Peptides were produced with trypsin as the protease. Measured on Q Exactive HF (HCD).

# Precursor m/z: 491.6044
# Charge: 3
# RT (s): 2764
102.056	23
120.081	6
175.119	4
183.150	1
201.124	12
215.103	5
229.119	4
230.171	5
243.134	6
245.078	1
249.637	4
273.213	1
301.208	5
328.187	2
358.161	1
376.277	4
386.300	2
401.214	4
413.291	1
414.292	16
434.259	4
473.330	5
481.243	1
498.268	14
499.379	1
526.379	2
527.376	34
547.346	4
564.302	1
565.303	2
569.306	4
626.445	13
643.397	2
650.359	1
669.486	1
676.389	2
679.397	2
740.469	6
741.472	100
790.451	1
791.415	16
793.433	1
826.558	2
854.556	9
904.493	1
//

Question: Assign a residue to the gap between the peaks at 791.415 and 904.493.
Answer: The spacing of 113.078 matches leucine or isoleucine (L/I), whose residue mass is 113.084.

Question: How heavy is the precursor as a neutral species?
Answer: 1471.791 Da, found by subtracting 1.00728 from the m/z and multiplying the difference by 3.

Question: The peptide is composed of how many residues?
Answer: It contains 11 residues.

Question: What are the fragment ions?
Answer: y1 +R (175.119), y3 +PE (401.214), y4 +P (498.268), y4^2 (249.637), y5 +A (569.306), b2 +[+229.1629]-GF (434.259), b3 +L (547.346), b4 +E (676.389), b5 +D (791.415), b6 +L (904.493), y4-NH3 (481.243), imm. E (102.056), imm. F (120.081), cleaved tag (230.171)

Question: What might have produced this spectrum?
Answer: [+229.1629]-GFLEDLAPPER
Posterior probability: 99%
Not ruled out: none found

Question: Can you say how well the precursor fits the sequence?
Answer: m/z (calc) = 491.6031; error = +2.7 ppm.

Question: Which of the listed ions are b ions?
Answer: b2, b3, b4, b5 and b6.

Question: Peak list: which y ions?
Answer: y1, y3, y4 and y5.